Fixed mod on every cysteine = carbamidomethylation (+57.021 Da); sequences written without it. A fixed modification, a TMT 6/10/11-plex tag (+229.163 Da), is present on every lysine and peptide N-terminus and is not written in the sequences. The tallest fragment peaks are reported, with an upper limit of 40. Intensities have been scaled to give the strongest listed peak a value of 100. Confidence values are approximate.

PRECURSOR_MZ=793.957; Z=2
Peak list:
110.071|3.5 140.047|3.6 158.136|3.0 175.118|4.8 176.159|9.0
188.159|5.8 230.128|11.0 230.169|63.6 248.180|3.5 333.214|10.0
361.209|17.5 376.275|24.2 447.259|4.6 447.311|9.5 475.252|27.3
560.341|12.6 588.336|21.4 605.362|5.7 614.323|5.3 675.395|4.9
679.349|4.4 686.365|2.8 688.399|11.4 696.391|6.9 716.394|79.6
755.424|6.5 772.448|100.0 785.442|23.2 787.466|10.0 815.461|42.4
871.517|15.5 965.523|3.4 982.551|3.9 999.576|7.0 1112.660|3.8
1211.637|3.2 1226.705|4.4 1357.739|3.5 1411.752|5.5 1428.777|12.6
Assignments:
y1: 376.275
y2: 447.311
y4: 675.395
y5: 772.448
y6: 871.517
y7: 999.576
y8: 1112.660
y9: 1226.705
b1: 361.209
b2: 475.252
b3: 588.336
b4: 716.394
b5: 815.461
b9: 1211.637
y5-17: 755.424
y7-17: 982.551
a1: 333.214
a2: 447.259
a3: 560.341
a4: 688.399
a5: 787.466
prec-17^2: 785.442
whole tag: 230.169
Ranking:
* MNLQVPNNAK [99%]
Modifications: only the fixed ones
Formula: C63[13C]8H121N17[15N]2O19S
Theoretical neutral mass: 1585.9016 Da
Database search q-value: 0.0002
Protein: AAA+ ATPase domain-containing protein (NEMVEDRAFT_v1g135061, A7SWB3)
Location: 42-51
Precursor neutral mass: 1585.899 Da
Stretches of unproven order: none

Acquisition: In terms of species, the sample is from Nematostella vectensis. Sample conditions: material: decellularized mesoglea (extracellular matrix). Cleavage enzyme: trypsin. The measurements were made on Q Exactive.